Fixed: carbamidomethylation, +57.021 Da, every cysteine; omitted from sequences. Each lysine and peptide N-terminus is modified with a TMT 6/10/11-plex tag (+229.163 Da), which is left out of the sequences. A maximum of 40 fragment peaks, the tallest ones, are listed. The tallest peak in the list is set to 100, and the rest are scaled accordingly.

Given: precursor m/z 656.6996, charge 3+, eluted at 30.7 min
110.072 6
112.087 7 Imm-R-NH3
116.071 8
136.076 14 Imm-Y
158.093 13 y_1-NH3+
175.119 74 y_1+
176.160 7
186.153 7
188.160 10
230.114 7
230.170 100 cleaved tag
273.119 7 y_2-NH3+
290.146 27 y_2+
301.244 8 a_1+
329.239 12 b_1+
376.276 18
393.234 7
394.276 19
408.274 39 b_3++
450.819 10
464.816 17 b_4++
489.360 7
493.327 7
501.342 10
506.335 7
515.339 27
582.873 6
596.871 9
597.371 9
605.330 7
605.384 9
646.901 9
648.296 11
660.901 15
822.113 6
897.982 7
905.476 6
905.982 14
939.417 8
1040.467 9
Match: VKELVYQTEEDR as its M+1 isotope
Assignment confidence: 40%
Could also be: -
Observed mass: 1967.077 Da (M+1 peak)

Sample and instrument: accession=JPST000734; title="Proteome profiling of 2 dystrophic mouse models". Origin (species): Mus musculus. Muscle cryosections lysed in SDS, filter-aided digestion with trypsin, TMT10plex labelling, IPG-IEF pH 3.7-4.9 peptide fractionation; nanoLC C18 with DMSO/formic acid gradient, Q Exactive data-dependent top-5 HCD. Proteolysis: trypsin. Instrument and fragmentation method: Q Exactive, HCD.